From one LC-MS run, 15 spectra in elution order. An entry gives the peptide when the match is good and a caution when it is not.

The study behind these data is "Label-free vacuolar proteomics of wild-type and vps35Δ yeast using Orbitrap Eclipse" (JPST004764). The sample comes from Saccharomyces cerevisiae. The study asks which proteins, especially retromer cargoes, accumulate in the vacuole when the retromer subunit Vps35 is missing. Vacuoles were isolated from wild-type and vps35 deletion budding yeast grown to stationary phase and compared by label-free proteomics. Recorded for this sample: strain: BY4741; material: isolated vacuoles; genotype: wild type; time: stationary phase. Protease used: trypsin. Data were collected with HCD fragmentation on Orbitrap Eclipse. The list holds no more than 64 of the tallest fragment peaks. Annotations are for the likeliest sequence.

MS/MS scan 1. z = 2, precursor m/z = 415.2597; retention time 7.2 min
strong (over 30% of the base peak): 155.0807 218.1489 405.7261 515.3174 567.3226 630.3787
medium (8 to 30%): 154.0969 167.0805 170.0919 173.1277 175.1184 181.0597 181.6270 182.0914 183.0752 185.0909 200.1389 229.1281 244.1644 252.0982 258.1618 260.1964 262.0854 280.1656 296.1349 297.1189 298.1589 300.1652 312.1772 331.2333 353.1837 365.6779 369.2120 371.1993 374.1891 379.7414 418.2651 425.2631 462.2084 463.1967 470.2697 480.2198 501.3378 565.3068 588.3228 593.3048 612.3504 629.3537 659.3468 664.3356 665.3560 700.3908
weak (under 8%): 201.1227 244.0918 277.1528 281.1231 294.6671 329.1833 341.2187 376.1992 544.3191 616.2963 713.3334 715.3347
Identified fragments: no ion series assigned
Best hit: none found

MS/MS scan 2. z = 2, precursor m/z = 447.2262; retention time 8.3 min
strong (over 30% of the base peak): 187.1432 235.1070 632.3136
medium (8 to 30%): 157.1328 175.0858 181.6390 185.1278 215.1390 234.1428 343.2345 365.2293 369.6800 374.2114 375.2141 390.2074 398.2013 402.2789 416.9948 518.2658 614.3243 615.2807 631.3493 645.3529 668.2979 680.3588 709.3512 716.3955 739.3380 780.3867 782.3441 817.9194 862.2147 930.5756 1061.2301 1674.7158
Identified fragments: no ion series assigned
Best hit: unknown

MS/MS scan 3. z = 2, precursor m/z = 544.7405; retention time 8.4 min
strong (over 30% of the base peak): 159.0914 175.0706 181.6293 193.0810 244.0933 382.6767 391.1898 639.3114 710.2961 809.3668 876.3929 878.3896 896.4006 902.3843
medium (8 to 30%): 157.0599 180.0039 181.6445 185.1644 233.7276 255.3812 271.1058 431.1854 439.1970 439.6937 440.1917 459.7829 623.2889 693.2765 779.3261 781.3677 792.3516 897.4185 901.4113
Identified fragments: no ion series assigned
Best hit: unknown

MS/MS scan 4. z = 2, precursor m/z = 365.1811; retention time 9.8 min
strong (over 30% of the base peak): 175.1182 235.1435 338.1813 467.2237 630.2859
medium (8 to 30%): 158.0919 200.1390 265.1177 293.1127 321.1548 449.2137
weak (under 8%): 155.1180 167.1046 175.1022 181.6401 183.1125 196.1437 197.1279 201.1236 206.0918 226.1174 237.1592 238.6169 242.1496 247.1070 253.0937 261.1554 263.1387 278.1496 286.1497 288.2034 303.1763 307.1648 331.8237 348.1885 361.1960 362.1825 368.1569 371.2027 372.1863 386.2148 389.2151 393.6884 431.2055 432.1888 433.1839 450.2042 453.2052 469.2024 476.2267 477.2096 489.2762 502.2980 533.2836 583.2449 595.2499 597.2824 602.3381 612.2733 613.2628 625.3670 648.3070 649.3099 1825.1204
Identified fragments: no ion series assigned
Best hit: no confident match

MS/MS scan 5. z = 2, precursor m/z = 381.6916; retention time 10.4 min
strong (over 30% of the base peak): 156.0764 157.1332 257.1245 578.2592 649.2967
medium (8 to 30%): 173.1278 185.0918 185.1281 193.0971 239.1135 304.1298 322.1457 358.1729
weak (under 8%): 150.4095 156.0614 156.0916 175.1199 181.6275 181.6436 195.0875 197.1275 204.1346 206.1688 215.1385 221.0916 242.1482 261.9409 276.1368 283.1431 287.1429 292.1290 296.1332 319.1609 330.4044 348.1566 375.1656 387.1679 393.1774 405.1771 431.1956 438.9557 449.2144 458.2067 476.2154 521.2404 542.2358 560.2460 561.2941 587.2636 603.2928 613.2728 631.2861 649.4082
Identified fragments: no ion series assigned
Best hit: none found

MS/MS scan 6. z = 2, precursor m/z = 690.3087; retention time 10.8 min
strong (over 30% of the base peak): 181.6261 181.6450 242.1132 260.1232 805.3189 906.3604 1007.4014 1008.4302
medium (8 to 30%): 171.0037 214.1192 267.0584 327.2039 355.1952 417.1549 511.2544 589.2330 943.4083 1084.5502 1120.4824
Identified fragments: no ion series assigned
Best hit: none found

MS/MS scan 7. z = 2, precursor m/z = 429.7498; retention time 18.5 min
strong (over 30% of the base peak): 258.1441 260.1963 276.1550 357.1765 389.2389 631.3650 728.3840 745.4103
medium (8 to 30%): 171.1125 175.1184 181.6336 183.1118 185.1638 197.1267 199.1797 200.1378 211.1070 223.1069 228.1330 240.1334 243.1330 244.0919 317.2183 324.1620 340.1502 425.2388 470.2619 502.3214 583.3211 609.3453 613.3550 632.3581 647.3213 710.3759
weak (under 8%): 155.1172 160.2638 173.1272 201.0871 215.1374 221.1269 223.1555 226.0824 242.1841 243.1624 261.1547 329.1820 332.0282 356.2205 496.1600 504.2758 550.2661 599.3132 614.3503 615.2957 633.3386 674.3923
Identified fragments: 200.14 a2, 211.11 b2-17, 215.14 internal EL-28, 226.08 internal NE-18, 228.13 b2, 243.13 internal EL, 244.09 internal NE, 258.14 y2-18, 276.16 y2, 329.18 a3, 340.15 b3-17, 356.22 internal ELI, 357.18 b3, 389.24 y3, 470.26 b4, 502.32 y4, 613.36 y5-18, 631.37 y5, 728.38 y6-17, 745.41 y6
Best hit: LNELIEK
Match confidence: 90%
Explained intensity: 59%

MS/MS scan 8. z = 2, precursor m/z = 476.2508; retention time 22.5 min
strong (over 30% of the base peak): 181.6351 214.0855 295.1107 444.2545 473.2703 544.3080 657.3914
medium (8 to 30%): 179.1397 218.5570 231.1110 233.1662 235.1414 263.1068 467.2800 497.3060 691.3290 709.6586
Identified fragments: no ion series assigned
Best hit: no reliable match

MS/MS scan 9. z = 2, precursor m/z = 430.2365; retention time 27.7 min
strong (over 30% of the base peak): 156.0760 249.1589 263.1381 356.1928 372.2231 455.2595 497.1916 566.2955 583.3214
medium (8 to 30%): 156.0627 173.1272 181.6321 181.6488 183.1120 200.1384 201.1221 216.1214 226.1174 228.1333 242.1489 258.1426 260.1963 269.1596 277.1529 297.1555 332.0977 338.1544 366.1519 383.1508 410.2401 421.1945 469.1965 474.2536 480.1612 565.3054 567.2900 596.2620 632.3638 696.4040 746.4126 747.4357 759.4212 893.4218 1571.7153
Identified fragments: no ion series assigned
Best hit: unidentified

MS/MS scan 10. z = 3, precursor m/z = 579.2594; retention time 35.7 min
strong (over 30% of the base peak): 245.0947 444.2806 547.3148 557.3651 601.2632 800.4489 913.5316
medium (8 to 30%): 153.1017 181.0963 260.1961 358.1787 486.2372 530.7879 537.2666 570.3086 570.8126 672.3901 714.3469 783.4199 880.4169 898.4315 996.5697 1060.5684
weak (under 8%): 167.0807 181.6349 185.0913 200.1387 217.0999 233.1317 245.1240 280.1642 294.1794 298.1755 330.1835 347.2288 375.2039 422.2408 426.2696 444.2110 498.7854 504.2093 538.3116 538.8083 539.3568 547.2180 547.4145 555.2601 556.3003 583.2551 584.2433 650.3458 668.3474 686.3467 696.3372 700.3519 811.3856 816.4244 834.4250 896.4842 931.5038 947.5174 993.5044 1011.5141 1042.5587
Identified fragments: no ion series assigned
Best hit: none found

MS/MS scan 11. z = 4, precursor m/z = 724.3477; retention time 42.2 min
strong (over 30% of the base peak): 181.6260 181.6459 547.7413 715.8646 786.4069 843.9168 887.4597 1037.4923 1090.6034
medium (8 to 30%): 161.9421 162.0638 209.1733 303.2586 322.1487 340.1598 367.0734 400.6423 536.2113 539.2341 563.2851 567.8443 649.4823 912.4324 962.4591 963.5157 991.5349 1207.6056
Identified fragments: no ion series assigned
Best hit: not identified

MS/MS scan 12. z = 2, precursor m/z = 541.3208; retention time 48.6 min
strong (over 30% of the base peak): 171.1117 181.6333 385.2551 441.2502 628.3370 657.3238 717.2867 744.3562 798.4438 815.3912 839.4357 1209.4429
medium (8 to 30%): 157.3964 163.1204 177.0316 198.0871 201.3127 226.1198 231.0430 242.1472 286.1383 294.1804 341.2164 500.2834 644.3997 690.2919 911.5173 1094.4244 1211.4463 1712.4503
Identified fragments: no ion series assigned
Best hit: not identified

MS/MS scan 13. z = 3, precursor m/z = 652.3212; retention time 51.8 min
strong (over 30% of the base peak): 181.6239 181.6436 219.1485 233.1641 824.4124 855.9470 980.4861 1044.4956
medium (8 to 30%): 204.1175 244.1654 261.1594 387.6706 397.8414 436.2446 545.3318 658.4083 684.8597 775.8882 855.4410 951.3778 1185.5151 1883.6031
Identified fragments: no ion series assigned
Best hit: unassigned

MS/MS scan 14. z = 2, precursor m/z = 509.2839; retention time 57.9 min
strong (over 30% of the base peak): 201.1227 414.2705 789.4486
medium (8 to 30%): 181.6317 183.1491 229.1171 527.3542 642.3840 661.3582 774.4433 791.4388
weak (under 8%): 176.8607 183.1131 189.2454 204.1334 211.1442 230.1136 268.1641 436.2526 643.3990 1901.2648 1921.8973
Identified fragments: no ion series assigned
Best hit: unassigned

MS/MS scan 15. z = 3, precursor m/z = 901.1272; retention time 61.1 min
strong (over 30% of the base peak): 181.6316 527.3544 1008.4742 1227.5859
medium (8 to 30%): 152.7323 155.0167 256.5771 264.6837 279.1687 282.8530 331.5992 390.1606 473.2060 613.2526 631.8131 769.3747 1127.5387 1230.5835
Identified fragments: no ion series assigned
Best hit: not identified